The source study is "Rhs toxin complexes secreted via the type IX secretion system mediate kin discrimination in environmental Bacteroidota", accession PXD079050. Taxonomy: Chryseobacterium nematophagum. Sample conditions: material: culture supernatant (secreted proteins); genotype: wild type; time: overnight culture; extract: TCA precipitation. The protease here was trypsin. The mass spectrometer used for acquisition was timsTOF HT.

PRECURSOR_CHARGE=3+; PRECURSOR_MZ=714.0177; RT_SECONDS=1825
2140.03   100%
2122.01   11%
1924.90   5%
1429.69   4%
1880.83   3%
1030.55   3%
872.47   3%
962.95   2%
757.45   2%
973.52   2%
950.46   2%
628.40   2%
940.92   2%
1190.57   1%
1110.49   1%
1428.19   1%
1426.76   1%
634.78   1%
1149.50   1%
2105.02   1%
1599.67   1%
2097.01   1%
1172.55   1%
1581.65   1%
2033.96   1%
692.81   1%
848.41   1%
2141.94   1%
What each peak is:
* 628.40 = y6
* 634.78 = b11^2
* 757.45 = y7
* 848.41 = y15^2
* 872.47 = y8
* 940.92 = b17^2
* 950.46 = b8
* 962.95 = y17^2
* 973.52 = y9
* 1030.55 = y10
* 1110.49 = b9
* 1149.50 = b10-H2O
* 1172.55 = y11-H2O
* 1190.57 = y11
* 1581.65 = b14-H2O
* 1599.67 = b14
* 1880.83 = b17
* 1924.90 = y17
* 2140.03 = precursor
Candidate: SKDNKEFTC[+57.0215]GTDESPIAIK
ID confidence: confident, 99%
Alternative assignments: n/a
Elemental formula: C90H146N24O34S | Error: +7.4 ppm | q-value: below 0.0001 | Protein: T9SS C-terminal target domain-containing protein (D1632_17430, A0A3M7L5T4) | Position in protein: 149-167 | Species: Chryseobacterium nematophagum | Observed mass: 2139.031 Da | Order not fixed by the main ion series: S1-K2, D3-N4, K5-T8, P15-A17, I18-K19